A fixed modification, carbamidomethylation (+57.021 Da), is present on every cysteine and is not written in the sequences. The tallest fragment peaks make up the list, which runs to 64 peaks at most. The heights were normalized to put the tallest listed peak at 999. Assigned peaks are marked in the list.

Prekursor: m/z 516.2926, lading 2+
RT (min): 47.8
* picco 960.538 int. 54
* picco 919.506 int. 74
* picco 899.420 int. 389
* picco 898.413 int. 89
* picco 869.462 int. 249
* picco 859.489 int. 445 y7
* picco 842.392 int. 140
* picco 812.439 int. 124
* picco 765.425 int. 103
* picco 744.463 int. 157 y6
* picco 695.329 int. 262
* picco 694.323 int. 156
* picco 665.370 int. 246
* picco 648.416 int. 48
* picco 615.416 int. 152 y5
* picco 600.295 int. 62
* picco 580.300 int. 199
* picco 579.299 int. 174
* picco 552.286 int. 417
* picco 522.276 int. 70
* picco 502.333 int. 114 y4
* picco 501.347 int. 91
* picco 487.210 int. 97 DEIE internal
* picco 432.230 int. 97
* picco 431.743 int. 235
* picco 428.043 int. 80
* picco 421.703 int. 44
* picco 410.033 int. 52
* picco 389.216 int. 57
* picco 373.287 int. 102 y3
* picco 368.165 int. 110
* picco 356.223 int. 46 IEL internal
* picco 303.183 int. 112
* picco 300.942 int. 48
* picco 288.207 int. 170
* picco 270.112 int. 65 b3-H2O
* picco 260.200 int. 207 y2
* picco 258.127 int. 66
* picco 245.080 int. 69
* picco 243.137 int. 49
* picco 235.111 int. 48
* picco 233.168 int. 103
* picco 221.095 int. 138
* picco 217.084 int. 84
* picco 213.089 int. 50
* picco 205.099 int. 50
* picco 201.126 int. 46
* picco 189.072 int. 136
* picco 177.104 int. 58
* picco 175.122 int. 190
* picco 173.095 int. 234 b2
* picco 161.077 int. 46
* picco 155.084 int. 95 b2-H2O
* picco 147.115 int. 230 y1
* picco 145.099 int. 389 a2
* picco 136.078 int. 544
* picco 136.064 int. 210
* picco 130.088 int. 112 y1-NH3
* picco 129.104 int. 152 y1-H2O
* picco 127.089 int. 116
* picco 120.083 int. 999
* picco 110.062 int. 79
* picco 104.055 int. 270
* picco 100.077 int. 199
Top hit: TADEIELLK 99%
PTMs: none
Chemical formula: C45H78N10O17
Mass error: +15.5 ppm
Explained intensity: 26%
Backbone bonds with an ion: 7 of 8
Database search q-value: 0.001
Protein match: RNA polymerase subunit sigma-70 (deoR, A0A1D2LIC1)
Neutral mass: 1030.571 Da
Cleavage: one end was not made by the enzyme
Stretches of unproven order: T1-A2

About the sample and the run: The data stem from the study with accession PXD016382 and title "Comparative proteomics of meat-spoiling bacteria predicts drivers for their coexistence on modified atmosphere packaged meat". The sample: material: bacterial cells; medium: meat simulation medium; time: exponential growth phase. The digesting enzyme was trypsin. Fragmentation by HCD; spectra measured on Q Exactive HF-X.